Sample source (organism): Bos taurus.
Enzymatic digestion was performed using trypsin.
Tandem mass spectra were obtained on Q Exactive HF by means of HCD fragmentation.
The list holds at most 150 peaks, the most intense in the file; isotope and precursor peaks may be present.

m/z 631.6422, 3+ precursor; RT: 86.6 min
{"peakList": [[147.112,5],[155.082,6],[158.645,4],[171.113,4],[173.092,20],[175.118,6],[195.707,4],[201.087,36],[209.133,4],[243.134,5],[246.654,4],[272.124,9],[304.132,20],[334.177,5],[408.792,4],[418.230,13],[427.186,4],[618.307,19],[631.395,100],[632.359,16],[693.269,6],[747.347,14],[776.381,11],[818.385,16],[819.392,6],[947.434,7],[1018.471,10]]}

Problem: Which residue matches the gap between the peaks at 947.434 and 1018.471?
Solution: Delta = 71.037; match: alanine (A) (residue mass 71.037).

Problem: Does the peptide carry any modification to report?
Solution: No modification to report.

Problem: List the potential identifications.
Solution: AELEYGLVAEAEAEAAEK
Confidence: confident
Other possibilities: none

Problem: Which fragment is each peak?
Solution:
- y1, 147.112
- GL internal, 171.113
- a2, 173.092
- b2, 201.087
- EL internal, 243.134
- AEA internal, 272.124
- YGL internal, 334.177
- y4, 418.230
- y6, 618.307
- y7, 747.347
- b7, 776.381
- y8, 818.385
- y8 isotope, 819.392
- y9, 947.434
- y10, 1018.471

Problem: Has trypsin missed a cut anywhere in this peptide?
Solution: It has none.

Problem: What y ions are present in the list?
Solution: y1, y4, y6, y7, y8, y9 and y10.

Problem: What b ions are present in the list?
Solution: b2 and b7.